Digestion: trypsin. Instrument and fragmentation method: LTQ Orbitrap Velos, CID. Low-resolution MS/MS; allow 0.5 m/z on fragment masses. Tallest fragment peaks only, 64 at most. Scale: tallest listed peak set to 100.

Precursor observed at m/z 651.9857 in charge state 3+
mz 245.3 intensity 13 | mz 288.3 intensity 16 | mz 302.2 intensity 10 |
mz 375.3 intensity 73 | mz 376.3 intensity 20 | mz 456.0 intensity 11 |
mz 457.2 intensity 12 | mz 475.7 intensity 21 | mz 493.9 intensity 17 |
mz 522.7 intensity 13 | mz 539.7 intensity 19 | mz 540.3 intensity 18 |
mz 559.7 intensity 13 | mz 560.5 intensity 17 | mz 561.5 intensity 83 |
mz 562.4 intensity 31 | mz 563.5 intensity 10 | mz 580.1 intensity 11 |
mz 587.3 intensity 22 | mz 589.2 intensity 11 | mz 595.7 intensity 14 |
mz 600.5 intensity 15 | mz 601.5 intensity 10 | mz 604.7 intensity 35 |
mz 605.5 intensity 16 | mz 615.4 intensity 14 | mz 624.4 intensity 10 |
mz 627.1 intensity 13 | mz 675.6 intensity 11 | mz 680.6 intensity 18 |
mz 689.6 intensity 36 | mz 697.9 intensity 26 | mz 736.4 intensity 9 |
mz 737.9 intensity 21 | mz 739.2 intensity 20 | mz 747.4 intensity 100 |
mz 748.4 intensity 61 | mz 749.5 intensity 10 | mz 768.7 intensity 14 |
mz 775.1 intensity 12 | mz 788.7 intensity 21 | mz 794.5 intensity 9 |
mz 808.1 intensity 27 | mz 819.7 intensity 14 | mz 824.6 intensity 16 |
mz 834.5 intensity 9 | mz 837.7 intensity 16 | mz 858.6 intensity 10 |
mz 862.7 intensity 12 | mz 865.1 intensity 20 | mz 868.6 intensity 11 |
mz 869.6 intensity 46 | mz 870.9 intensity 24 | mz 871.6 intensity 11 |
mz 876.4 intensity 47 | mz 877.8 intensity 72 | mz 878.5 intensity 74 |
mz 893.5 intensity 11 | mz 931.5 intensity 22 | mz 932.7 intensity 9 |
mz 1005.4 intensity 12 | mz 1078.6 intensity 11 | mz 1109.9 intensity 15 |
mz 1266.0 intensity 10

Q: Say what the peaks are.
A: y2+ (288.3); y3+ (375.3); y4+ (561.5); y5+ (747.4); y6+ (876.4); y13++ (877.8); b3+ (302.2); b8++ (475.7); b9+ (1078.6); b9++ (539.7); b10++ (604.7); y3+ M+1 (376.3); y4+ M+1 (562.4); y5+ M+1 (748.4)

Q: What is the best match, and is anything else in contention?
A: SITKENYNQEWWSLR
Probability correct: 99%